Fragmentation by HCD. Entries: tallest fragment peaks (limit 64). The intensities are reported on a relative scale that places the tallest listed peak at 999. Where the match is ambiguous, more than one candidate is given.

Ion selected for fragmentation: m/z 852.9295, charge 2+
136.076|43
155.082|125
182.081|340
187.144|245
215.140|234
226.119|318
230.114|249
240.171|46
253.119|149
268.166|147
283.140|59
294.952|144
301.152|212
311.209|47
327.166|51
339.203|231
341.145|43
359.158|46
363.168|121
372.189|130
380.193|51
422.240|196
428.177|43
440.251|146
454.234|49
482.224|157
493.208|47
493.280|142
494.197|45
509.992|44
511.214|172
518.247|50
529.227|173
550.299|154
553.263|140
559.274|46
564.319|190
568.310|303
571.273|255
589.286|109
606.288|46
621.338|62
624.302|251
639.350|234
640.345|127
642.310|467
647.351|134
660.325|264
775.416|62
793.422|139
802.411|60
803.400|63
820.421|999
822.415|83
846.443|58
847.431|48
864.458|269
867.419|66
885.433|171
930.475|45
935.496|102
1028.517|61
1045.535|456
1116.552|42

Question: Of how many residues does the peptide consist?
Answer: 17 residues long.

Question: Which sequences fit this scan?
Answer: TLSTDAAPQPGLATQAY
Conf.: 99%
Alternative assignments: none

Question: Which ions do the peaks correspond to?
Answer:
136.076 imm. Y
155.082 internal PG
182.081 y1
187.144 a2
215.140 b2
226.119 internal PQ
230.114 internal TQ
253.119 y2
268.166 internal PGL
283.140 internal QPG
301.152 internal ATQ
339.203 internal PGLA
359.158 internal TDAA
363.168 y3-H2O
372.189 internal ATQA
380.193 internal PQPG
440.251 internal PGLAT
482.224 y4
493.280 internal PQPGL
518.247 b5
553.263 y5
564.319 internal PQPGLA
568.310 internal PGLATQ
571.273 b6-H2O
589.286 b6
642.310 b7-H2O
660.325 b7
802.411 y8-H2O
803.400 y8-NH3
820.421 y8
867.419 b9-H2O
885.433 b9
930.475 y9-H2O
1028.517 y10-NH3
1045.535 y10

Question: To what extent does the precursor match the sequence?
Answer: Compared with the calculated m/z (852.9256), the error amounts to +4.6 ppm.

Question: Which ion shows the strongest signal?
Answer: At m/z 820.421 the ion is y8, which denotes the last 8 residues (PGLATQAY), charge 1+.